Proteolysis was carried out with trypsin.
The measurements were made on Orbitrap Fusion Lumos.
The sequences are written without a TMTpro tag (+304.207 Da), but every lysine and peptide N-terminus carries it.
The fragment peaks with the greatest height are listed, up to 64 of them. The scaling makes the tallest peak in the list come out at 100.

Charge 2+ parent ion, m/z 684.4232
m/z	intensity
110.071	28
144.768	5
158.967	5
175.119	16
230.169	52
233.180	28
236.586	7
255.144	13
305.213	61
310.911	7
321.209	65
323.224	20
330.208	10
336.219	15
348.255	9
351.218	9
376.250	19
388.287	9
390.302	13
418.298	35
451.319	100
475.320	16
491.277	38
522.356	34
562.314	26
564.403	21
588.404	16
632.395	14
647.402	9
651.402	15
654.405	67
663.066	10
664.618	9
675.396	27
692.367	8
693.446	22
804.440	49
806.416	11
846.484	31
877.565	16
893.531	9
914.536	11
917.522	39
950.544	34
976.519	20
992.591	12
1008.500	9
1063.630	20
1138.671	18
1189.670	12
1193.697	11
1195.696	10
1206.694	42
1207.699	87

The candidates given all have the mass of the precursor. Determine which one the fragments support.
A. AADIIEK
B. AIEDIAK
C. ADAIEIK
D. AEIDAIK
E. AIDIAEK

C, which is ADAIEIK.

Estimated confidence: 95%
Matched peaks:
305.21 tag ion
348.26 a1
376.25 b1
451.32 y1
491.28 b2
562.31 b3
564.40 y2
647.40 a4
675.40 b4
693.45 y3
804.44 b5
877.57 y5
917.52 b6
992.59 y6